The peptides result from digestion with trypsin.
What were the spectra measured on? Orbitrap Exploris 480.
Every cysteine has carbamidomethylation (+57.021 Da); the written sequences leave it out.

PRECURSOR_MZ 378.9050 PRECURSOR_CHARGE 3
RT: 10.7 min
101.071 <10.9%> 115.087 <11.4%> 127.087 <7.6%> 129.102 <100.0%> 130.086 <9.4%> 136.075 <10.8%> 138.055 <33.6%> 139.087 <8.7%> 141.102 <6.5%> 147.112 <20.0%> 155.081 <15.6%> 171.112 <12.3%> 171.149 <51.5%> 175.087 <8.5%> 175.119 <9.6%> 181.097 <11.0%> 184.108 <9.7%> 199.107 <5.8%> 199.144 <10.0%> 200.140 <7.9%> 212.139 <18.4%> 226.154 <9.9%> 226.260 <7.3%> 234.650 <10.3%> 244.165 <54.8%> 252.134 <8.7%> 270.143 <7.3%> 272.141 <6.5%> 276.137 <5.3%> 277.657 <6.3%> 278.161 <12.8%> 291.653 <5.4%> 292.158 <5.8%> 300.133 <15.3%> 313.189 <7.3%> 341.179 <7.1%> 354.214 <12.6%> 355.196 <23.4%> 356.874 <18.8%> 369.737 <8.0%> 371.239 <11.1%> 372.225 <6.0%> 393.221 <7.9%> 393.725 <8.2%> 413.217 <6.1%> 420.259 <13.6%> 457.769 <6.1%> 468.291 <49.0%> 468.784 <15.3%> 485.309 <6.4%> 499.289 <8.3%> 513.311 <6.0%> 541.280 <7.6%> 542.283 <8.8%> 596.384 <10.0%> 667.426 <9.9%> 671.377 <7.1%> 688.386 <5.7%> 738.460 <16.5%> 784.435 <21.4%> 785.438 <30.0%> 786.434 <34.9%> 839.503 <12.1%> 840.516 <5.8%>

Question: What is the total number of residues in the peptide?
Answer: Residues: 11.

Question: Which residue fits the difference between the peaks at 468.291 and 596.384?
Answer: The match is lysine (K): gap 128.093, residue mass 128.095.

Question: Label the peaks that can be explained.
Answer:
y1+	175.119
y3+	371.239
y4+	468.291
y4++	234.650
y5+	596.384
y7+	738.460
y7++	369.737
y8+	839.503
y8++	420.259
y9++	468.784
b2+	199.144
y3-NH3+	354.214
a2+	171.149
int PTA-H2O	252.134
int PTA	270.143
int PTAA	341.179
int TAAK	372.225

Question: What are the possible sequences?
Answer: VVPTAAKPPVR
Chance of being right: 99%

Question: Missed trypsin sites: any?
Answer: The peptide contains none.

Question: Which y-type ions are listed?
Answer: y1, y3, y4, y5, y7, y8 and y9.